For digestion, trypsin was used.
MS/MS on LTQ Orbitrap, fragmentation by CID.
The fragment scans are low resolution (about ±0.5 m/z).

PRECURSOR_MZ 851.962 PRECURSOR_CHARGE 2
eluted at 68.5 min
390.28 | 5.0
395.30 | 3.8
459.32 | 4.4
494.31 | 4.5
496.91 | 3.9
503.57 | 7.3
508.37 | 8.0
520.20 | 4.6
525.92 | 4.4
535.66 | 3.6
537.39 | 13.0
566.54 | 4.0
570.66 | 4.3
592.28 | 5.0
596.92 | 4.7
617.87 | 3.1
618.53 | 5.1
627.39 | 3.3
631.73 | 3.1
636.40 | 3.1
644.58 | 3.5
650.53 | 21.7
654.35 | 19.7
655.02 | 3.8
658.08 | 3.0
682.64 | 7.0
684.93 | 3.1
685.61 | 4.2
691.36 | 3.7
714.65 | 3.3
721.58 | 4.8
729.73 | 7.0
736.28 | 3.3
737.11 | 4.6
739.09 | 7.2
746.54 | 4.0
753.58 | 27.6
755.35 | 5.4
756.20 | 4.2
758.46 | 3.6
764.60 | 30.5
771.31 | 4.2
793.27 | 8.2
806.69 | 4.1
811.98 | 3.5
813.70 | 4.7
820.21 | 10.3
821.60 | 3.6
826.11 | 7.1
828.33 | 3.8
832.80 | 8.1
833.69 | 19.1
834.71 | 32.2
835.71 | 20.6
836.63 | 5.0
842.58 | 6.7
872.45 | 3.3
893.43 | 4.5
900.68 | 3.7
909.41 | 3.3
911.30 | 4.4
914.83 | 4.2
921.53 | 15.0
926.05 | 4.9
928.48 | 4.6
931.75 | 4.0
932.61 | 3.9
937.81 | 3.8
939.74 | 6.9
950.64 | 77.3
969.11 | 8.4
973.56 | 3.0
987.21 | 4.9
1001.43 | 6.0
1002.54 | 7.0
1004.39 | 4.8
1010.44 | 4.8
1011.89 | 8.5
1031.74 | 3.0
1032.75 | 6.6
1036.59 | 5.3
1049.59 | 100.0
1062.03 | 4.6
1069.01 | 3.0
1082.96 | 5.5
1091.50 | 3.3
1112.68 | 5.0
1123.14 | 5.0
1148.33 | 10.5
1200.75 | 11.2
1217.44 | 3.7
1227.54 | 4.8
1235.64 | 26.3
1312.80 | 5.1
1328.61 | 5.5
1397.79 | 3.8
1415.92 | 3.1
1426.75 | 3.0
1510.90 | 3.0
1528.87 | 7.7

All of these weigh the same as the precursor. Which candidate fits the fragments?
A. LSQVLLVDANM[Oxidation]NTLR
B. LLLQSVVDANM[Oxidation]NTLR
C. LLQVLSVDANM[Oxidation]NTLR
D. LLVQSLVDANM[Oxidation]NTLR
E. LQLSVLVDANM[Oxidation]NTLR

Option B, LLLQSVVDANM[Oxidation]NTLR.

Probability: 0.99
Labelled peaks:
y9	1049.59
y8	950.64
y6	764.60
b7	753.58
y11	1235.64
y5	650.53
b6	654.35
b9-H2O	921.53
b5-H2O	537.39
b11	1200.75
b14	1528.87
y4	503.57
b9	939.74
b10-NH3	1036.59
y6-H2O	746.54
b13-H2O	1397.79
b13	1415.92
b14-H2O	1510.90